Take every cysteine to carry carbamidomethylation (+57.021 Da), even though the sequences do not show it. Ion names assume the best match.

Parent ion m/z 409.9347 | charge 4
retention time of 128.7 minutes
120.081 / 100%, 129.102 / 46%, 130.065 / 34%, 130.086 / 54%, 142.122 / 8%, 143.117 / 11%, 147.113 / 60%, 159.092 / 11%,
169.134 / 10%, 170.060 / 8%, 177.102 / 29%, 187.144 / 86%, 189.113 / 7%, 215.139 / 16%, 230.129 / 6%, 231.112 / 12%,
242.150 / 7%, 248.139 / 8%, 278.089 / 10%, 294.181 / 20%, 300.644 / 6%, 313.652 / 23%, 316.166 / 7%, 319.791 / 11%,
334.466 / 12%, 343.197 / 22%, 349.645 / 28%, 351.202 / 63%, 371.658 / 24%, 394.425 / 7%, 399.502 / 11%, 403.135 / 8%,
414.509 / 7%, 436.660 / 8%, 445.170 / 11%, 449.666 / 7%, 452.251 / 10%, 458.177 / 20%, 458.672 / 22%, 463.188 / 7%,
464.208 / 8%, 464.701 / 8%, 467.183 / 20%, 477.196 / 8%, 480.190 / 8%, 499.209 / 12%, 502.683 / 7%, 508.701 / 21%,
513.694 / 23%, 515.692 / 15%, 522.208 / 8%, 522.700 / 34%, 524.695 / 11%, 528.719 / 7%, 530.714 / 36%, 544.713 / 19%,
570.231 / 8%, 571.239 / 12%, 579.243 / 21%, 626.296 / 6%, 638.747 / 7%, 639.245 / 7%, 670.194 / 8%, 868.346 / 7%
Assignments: imm(F) at 120.08 | y1-H2O at 129.10 | y1-NH3 at 130.09 | y1 at 147.11 | imm(W) at 159.09 | a2 at 187.14 | b2 at 215.14 | internal-IQ at 242.15 | y2 at 294.18 | b3 at 343.20 | y3 at 351.20 | y4 at 452.25 | y8-H2O++ at 515.69 | y8++ at 524.70
Assignment: TIQFVDWCPTGFK with a calcium ion in place of two protons (+37.947 Da) (unlocalised)
Confidence in the match: 90%
Measured neutral mass: 1635.710 Da

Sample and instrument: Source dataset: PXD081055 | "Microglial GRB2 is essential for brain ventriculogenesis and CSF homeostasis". This one is from Mus musculus. Sample details: material: whole brain; genotype: wild type (Grb2 fl/fl control). The digestion used trypsin. Acquisition details: instrument Q Exactive Plus, fragmentation HCD.